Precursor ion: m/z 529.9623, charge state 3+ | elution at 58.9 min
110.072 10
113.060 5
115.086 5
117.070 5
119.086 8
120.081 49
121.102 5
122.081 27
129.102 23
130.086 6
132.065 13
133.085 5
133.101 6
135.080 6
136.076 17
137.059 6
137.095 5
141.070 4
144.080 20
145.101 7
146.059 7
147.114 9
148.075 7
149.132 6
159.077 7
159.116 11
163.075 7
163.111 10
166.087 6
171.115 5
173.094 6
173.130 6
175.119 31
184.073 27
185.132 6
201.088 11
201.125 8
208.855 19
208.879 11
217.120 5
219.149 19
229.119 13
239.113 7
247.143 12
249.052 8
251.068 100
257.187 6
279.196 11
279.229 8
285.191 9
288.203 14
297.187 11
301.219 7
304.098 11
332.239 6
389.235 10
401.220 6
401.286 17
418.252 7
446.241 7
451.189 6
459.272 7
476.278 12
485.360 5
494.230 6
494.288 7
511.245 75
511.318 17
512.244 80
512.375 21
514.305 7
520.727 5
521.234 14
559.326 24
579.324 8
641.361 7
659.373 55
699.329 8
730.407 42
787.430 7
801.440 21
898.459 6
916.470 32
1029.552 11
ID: VFAGALLDAAEELLR - firm
Modified residues: none
Molecular formula: C72H118N18O22
Theoretical neutral mass: 1586.8668 Da
Matched intensity: 30%
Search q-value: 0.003
Neutral mass: 1586.865 Da
Order taken from the database: V1-F2, A3-A5
Peak annotations:
Imm-F: 120.081
y1: 175.119
a2: 219.149
b2: 247.143
y2: 288.203
y7^2: 401.220
y3: 401.286
b5: 446.241
b6: 559.326
y5-H2O: 641.361
y5: 659.373
y6: 730.407
b8: 787.430
y7: 801.440
y8-H2O: 898.459
y8: 916.470
y9: 1029.552

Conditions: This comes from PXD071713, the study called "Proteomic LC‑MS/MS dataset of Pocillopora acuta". Taxonomy: Pocillopora acuta. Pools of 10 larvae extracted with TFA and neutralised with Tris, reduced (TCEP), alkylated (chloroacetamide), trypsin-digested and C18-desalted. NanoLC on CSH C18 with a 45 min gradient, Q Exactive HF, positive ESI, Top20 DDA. Sample conditions: material: whole larvae (pool of 10); time: planula larva. The proteins had been digested by trypsin. Instrument: Q Exactive HF, HCD.